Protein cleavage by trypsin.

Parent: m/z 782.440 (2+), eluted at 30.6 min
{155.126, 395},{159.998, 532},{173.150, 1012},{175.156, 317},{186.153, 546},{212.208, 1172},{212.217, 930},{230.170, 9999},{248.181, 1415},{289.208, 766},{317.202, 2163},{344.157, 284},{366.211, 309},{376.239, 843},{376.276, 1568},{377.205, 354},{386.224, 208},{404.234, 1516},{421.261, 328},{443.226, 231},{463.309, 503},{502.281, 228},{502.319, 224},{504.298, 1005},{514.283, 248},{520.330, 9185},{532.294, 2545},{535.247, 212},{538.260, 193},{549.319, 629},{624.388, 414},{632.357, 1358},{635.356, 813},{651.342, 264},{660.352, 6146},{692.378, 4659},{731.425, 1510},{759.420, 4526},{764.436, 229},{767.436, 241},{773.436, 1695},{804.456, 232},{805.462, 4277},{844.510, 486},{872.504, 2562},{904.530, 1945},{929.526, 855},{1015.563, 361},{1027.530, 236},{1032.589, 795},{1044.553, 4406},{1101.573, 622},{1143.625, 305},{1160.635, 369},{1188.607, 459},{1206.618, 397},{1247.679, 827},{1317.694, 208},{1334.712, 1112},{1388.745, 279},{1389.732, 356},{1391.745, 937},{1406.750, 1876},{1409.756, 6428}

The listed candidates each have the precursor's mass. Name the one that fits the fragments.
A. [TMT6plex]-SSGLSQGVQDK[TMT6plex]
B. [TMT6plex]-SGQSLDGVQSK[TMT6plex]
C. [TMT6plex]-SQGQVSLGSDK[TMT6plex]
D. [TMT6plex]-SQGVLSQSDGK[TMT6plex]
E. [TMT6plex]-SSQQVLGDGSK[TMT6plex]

E

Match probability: 99%
Marked peaks:
* 376.276 = y1
* 463.309 = y2
* 520.330 = y3
* 635.356 = y4
* 692.378 = y5
* 805.462 = y6
* 904.530 = y7
* 1032.589 = y8
* 1247.679 = y10
* 317.202 = b1
* 404.234 = b2
* 532.294 = b3
* 660.352 = b4
* 759.420 = b5
* 872.504 = b6
* 929.526 = b7
* 1044.553 = b8
* 1101.573 = b9
* 1188.607 = b10
* 502.319 = y3-H2O
* 1015.563 = y8-NH3
* 1143.625 = y9-NH3
* 386.224 = b2-H2O
* 514.283 = b3-H2O
* 1027.530 = b8-NH3
* 289.208 = a1
* 376.239 = a2
* 504.298 = a3
* 632.357 = a4
* 731.425 = a5
* 844.510 = a6
* 773.436 = prec-H2O++
* 344.157 = SQQ internal
* 443.226 = SQQV internal
* 230.170 = whole tag